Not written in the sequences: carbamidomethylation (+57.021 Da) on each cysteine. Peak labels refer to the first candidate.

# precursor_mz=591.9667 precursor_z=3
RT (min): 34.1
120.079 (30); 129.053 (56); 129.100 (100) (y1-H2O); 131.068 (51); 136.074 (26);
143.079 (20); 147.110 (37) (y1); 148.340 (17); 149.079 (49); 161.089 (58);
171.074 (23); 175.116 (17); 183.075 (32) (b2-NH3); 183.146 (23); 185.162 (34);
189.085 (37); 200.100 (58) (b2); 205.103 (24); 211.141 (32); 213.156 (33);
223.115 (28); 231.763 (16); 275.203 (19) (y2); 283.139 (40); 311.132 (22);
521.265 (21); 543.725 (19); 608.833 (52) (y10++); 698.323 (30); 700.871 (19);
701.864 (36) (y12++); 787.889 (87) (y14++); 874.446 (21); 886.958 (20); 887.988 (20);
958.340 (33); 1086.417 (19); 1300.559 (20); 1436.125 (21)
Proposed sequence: AQGDADSGVDRLWQKK [90%]
Modified residues: none
Elemental formula: C75H120N24O26
Calculated monoisotopic mass: 1772.8806 Da
Cleavages seen: 5 of 15
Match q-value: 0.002
Residues the ladder does not order: A1-Q2, G3-D4, A5-D6, S7-Q14

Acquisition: Source species: Arabidopsis thaliana. Protein cleavage by trypsin. MS2 spectra: HCD, acquired on Orbitrap Exploris 480.